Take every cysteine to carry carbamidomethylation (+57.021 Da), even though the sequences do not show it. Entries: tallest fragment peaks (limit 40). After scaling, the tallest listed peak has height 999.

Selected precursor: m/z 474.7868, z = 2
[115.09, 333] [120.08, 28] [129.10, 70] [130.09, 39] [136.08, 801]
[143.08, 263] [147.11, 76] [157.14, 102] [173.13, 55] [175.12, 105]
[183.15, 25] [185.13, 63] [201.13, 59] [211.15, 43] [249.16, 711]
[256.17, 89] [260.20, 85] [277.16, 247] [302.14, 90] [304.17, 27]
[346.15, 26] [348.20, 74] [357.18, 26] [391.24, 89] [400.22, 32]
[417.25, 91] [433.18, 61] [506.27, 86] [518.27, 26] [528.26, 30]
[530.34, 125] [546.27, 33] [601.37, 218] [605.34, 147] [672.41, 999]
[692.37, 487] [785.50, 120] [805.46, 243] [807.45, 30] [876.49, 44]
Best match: YLAAILER (firm)
Molecular formula: C44H73N11O12
Theoretical neutral mass: 947.5440 Da
Precursor error: +15.8 ppm
Cleavages seen: 7 of 7
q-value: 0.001
Peak identities:
- y6, 672.41
- imm Y, 136.08
- a2, 249.16
- b2, 277.16
- y5, 601.37
- y4, 530.34
- y7, 785.50
- y1, 175.12
- int. LA-28, 157.14
- y3, 417.25
- b3, 348.20
- int. LA, 185.13
- y3-17, 400.22
- y2, 304.17
Looks chimeric with: AALSVDMLK [z=2] - b2 143.08, y1 147.11, b3 256.17, y2 260.20, y3 391.24, y4 506.27, y5 605.34, y6 692.37, y7 805.46, y8 876.49

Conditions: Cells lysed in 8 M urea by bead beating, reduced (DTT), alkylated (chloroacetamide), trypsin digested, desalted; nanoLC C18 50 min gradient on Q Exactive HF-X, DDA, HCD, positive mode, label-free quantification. Experimental condition: material: bacterial cells; medium: meat simulation medium; time: exponential growth phase. Digestion: trypsin. Measured on Q Exactive HF-X (HCD).